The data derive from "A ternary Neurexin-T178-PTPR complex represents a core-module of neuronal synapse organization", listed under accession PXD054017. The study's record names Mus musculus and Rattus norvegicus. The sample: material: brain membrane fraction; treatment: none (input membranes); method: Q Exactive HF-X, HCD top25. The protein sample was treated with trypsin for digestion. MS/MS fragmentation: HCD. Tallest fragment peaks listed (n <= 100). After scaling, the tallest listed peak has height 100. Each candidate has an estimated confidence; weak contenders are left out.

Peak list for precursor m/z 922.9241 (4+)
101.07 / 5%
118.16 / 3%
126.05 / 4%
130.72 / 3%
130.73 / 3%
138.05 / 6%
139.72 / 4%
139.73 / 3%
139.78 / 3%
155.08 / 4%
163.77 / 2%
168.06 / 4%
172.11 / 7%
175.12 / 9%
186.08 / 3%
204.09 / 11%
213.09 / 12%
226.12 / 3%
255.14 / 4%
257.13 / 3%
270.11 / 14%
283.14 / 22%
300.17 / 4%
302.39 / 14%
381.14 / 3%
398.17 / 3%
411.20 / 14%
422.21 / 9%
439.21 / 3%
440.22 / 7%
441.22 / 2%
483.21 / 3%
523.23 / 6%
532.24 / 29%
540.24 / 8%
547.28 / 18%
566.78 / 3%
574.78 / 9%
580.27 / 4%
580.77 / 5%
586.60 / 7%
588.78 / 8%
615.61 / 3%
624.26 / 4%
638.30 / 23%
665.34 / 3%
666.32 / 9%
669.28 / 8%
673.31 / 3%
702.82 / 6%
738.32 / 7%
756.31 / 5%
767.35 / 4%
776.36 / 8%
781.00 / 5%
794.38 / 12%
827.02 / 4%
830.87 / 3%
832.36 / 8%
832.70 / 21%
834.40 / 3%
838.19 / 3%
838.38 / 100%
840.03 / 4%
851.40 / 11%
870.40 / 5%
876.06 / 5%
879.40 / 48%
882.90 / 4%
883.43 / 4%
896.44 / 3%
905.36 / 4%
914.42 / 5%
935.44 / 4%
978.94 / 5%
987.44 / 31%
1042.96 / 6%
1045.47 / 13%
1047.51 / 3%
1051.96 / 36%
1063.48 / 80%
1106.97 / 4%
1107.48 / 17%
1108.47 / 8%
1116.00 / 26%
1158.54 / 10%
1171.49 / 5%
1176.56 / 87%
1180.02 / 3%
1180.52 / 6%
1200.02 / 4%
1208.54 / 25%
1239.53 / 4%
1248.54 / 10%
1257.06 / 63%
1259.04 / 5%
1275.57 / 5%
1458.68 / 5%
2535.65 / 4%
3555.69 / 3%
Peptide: EGPRPEQGPDIPGQQEESPQQEPSSERGDSVGER (confidence 99%)
PTMs: none | Elemental formula: C149H234N48O62 | Calculated mass: 3687.6633 Da | Explained intensity: 81% | Bond coverage: 19 of 33 | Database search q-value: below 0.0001
Peak labels: 101.07 is imm. Q | 155.08 is internal GP | 175.12 is y1+ | 213.09 is internal PD | 226.12 is internal PQ | 257.13 is internal QQ | 270.11 is internal GPD | 283.14 is internal QGP | 398.17 is internal QGPD | 411.20 is internal PGQQ | 422.21 is b4-H2O+ | 440.22 is b4+ | 483.21 is internal PQQE | 523.23 is b10-H2O++ | 532.24 is b10++ | 540.24 is internal PGQQE | 547.28 is y5+ | 580.27 is b11-NH3++ | 580.77 is y11-H2O++ | 586.60 is y16+++ | 588.78 is b11++ | 615.61 is y17+++ | 624.26 is internal PEQGPD | 638.30 is y12++ | 665.34 is internal PRPEQG | 666.32 is b6+ | 669.28 is internal PGQQEE | 702.82 is y13++ | 776.36 is b7-H2O+ | 794.38 is b7+ | 830.87 is y15++ | 838.38 is y23+++ | 851.40 is b8+ | 870.40 is y16-H2O++ | 876.06 is y24+++ | 879.40 is y16++ | 914.42 is y25+++ | 978.94 is y18-NH3++ | 987.44 is y18++ | 1042.96 is y19-H2O++ | 1045.47 is b10-H2O+ | 1051.96 is y19++ | 1063.48 is b10+ | 1106.97 is y20-H2O++ | 1107.48 is y20-NH3++ | 1116.00 is y20++ | 1158.54 is b11-H2O+ | 1171.49 is y21-NH3++ | 1176.56 is b11+ | 1180.02 is y21++ | 1180.52 is y21++ iso1 | 1200.02 is y22-NH3++ | 1208.54 is y22++ | 1248.54 is y23-NH3++ | 1257.06 is y23++ | 1275.57 is y12+ | 1458.68 is b14+